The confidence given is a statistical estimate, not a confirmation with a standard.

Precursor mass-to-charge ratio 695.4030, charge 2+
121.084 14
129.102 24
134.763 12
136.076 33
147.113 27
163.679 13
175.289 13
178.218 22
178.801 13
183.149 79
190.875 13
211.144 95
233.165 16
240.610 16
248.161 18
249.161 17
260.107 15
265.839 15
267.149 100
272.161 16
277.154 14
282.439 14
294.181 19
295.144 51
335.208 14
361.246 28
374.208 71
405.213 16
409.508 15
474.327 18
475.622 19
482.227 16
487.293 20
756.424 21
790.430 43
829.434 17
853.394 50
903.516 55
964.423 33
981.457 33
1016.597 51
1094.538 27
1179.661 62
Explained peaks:
mz,ion
147.113,y_1 +K
248.161,y_2 +T
361.246,y_3 +L
474.327,y_4 +L
790.430,y_7 +SND
903.516,y_8 +I
1016.597,y_9 +I
1179.661,y_10 +Y
211.144,b_2 +PL
374.208,b_3 +Y
487.293,b_4 +I
129.102,y_1-H2O
183.149,a_2
249.161,internal-LY-CO
277.154,internal-LY
136.076,Y immonium
Peptide matches:
* PLYIISNDLLTK (prob. 0.99)
Elemental formula: C65H108N14O19 | Calculated monoisotopic mass: 1388.7915 Da | Mass error: -0.1 ppm | Backbone bonds with an ion: 8 of 11 | Taxon: Flavobacterium johnsoniae | Specificity: one end was not made by the enzyme | Residues the ladder does not order: P1-L2, S6-D8

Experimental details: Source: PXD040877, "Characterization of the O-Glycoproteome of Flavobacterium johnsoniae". The analysed material came from Flavobacterium johnsoniae UW101. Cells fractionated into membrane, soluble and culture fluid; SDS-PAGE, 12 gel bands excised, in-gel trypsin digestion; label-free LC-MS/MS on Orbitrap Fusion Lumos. Sample details: strain: UW101; extract: SDS-PAGE gel bands, trypsin digest. The protease used was trypsin. Instrument for these spectra: Orbitrap Fusion Lumos.